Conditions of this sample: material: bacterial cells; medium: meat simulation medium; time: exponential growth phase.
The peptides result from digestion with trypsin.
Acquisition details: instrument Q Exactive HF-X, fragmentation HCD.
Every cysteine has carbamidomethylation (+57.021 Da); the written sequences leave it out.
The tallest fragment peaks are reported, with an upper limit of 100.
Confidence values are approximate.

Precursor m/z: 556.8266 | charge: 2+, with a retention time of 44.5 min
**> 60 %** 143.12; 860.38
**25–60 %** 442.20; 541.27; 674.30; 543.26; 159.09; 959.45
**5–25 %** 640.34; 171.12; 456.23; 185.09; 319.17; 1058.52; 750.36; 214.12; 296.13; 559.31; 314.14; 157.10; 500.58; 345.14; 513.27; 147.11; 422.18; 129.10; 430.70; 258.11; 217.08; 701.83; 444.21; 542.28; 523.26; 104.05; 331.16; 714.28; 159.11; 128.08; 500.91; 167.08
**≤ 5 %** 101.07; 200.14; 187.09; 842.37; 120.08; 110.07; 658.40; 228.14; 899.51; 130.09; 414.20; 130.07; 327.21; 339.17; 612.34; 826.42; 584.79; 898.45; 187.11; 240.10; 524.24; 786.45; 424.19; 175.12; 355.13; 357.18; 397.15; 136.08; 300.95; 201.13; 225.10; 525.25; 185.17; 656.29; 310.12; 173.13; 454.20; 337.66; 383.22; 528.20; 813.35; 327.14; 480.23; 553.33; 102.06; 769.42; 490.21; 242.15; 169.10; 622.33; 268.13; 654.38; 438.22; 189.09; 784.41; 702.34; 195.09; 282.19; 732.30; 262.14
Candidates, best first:
1. VNIQVPDSIK [0.90]
Modified residues: none; Share of listed intensity explained: 7%; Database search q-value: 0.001; Taxon: Brochothrix thermosphacta
Marked peaks: 101.07 = Imm-Q | 129.10 = y1-H2O | 130.09 = y1-NH3 | 147.11 = y1 | 214.12 = b2 | 327.21 = b3 | 559.31 = y5 | 769.42 = y7-NH3 | 786.45 = y7
Likely interfering peptide: GLPSEQVVWMSHGDK [z=3] - 171.12 = b2 | 262.14 = y2 | 319.17 = y3 | 456.23 = y4 | 543.26 = y5 | 674.30 = y6 | 860.38 = y7 | 959.45 = y8 | 1058.52 = y9